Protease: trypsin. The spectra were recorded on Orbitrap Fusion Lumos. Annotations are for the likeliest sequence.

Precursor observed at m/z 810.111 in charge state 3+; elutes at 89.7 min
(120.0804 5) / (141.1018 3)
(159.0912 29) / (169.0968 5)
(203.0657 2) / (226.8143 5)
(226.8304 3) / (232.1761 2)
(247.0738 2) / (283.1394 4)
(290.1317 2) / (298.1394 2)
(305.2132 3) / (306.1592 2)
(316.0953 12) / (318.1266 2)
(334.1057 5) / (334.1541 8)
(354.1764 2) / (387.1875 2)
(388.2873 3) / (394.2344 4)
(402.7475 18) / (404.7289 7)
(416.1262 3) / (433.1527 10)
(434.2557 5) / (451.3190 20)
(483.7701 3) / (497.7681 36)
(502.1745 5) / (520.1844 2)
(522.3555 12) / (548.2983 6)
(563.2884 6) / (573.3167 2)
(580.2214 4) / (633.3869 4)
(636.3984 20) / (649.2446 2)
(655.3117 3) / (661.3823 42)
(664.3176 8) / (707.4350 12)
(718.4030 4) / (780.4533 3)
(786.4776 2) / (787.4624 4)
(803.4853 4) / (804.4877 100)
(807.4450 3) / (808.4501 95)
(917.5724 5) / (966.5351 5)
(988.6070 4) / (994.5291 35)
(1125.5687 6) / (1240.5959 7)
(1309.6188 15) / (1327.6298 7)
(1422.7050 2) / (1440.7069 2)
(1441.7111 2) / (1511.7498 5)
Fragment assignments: [(451.3190, "y1"), (522.3555, "y2"), (636.3984, "y3"), (707.4350, "y4"), (804.4877, "y5"), (402.7475, "y5(2+)"), (917.5724, "y6"), (988.6070, "y7"), (434.2557, "b1"), (548.2983, "b3"), (661.3823, "b4"), (808.4501, "b5"), (994.5291, "b6"), (1125.5687, "b7"), (1240.5959, "b8"), (1327.6298, "b9"), (1440.7069, "b10"), (1511.7498, "b11"), (787.4624, "y5-NH3"), (394.2344, "y5-NH3(2+)"), (1309.6188, "b9-H2O"), (1422.7050, "b10-H2O"), (633.3869, "a4"), (780.4533, "a5"), (966.5351, "a6"), (141.1018, "int PA-CO"), (169.0968, "int PA"), (203.0657, "int DS"), (247.0738, "int MD"), (283.1394, "int PAN"), (290.1317, "int WM-CO"), (306.1592, "int FW-CO"), (316.0953, "int MDS-H2O"), (318.1266, "int WM"), (334.1057, "int MDS"), (334.1541, "int FW"), (354.1764, "int PANA"), (387.1875, "int DSLA"), (433.1527, "int WMD"), (520.1844, "int WMDS"), (580.2214, "int FWMD"), (120.0804, "F immonium"), (159.0912, "W immonium"), (305.2132, "cleaved tag"), (1441.7111, "b10+i")]
Proposed sequence: [TMTpro]-EGGIFWMDSLAIPANAK[TMTpro] (prob. 0.99)
Formula: C99[13C]14H176N22[15N]4O30S
Bond coverage: 15 of 16
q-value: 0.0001
Order taken from the database: none